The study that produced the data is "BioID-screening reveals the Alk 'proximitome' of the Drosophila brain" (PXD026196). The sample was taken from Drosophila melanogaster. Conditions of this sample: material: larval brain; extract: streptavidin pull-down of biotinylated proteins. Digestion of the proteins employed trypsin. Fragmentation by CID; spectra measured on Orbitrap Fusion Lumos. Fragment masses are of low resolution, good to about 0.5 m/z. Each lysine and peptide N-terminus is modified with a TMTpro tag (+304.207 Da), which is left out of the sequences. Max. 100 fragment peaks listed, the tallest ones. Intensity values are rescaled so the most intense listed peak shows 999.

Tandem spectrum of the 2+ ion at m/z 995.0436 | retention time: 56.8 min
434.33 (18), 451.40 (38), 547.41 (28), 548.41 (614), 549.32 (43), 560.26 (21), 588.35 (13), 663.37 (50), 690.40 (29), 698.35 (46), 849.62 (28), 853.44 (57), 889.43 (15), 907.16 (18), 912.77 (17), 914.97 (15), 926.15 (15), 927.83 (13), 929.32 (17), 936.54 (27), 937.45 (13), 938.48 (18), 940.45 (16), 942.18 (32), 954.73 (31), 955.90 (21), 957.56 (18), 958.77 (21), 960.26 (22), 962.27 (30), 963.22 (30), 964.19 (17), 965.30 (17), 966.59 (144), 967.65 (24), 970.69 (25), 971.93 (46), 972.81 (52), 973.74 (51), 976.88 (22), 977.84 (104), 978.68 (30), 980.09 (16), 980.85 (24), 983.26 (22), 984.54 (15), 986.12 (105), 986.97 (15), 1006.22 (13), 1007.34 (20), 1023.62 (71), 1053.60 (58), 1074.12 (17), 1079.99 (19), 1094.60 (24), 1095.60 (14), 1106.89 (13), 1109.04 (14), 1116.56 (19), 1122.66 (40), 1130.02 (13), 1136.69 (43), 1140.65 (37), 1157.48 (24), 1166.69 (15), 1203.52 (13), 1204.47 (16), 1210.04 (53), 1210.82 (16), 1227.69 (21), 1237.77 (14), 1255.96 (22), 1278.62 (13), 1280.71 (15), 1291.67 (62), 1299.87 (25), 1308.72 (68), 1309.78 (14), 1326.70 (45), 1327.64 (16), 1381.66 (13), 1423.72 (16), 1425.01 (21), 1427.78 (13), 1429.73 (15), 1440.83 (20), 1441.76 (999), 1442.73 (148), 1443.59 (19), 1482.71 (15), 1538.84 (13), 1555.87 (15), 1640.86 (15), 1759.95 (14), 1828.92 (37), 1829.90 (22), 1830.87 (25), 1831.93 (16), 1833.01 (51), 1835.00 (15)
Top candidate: EQQYISSSVDPK (prob. 0.99)
PTMs: only the fixed ones | Molecular formula: C75[13C]14H143N17[15N]4O29 | Explained intensity: 61% | Cleavages seen: 9 of 11 | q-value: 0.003 | Observed mass: 1988.073 Da | Order not shown by the fragments: E1-Q3
Explained peaks: 1441.76 b10; 548.41 y2; 1442.73 b10 isotope; 966.59 b5; 986.12 p-H2O++; 1023.62 y7; 1308.72 b9-H2O; 1053.60 b6; 853.44 b4; 663.37 y3; 1326.70 b9; 549.32 y2 isotope; 1136.69 y8; 1122.66 b7-H2O; 451.40 y1; 1140.65 b7; 690.40 b3; 849.62 y5; 936.54 y6; 1299.87 y9; 967.65 b5 isotope; 1227.69 b8; 1327.64 b9 isotope; 937.45 y6 isotope